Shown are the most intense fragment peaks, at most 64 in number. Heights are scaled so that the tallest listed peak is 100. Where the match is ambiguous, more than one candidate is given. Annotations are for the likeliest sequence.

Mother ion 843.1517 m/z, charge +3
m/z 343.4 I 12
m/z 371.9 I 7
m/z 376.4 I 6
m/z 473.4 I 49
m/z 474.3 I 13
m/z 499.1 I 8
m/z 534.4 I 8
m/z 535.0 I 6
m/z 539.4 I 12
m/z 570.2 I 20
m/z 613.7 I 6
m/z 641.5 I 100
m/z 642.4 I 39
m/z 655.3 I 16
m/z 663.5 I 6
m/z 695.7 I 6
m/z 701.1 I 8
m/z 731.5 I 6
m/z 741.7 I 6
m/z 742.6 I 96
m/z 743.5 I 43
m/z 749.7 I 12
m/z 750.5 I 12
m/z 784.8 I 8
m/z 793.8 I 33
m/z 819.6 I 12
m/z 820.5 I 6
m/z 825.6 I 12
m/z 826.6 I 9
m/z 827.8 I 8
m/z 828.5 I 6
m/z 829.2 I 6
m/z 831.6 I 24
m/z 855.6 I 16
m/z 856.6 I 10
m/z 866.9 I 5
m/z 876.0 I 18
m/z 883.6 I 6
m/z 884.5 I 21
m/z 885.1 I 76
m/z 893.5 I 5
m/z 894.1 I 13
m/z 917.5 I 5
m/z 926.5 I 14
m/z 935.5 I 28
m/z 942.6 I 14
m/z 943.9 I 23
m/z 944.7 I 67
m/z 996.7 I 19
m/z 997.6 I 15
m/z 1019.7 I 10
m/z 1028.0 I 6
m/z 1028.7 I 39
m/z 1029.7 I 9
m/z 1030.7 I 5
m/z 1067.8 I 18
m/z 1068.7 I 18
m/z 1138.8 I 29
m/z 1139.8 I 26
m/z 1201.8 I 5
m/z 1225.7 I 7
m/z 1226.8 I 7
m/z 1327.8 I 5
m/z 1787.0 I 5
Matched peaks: {"376.4": "y(1) +K[TMT6plex]", "473.4": "y(2) +P", "641.5": "y(4) +PA", "742.6": "y(5) +T", "371.9": "y(5) 2+", "855.6": "y(6) +I", "942.6": "y(7) +S", "1029.7": "y(8) +S", "1201.8": "y(10) +N[Deamidated]G", "695.7": "y(12) 2+ +ST", "343.4": "b(1) +[TMT6plex]-L", "539.4": "b(3) +PV", "883.6": "b(7)", "996.7": "b(8) +L", "499.1": "b(8) 2+", "1067.8": "b(9) +A", "534.4": "b(9) 2+", "1138.8": "b(10) +A", "570.2": "b(10) 2+", "1225.7": "b(11) +S", "613.7": "b(11) 2+", "793.8": "b(15) 2+", "893.5": "b(17) 2+ +SI", "1028.0": "b(20) 2+ +TPA", "655.3": "b(12)-H2O 2+", "784.8": "b(15)-H2O 2+", "884.5": "b(17)-H2O 2+", "474.3": "y(2) 13C", "642.4": "y(4) 13C", "743.5": "y(5) 13C", "856.6": "y(6) 13C", "997.6": "b(8) 13C", "1030.7": "y(8) 13C", "1139.8": "b(10) 13C"}
Match: [TMT6plex]-LPVSSLGLAASTN[Deamidated]GSSITPAPK[TMT6plex]
Confidence: favoured
Next best: -

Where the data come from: The sample was prepared from Homo sapiens. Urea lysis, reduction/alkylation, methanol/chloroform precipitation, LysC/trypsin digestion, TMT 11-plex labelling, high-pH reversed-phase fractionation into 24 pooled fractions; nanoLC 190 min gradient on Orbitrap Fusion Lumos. Sample details: run type: fraction series; strain: Jurkat; material: cells; health: T-cell acute lymphoblastic leukemia cell line; time: 4 hours; tmt channels: vehicle (DMSO) x3, ALV1 1 µM, ALV2 1 µM; fraction: 24. The protease here was trypsin. Precursors were fragmented using CID; instrument: Orbitrap Fusion Lumos. Fragment m/z values are accurate only to about 0.5.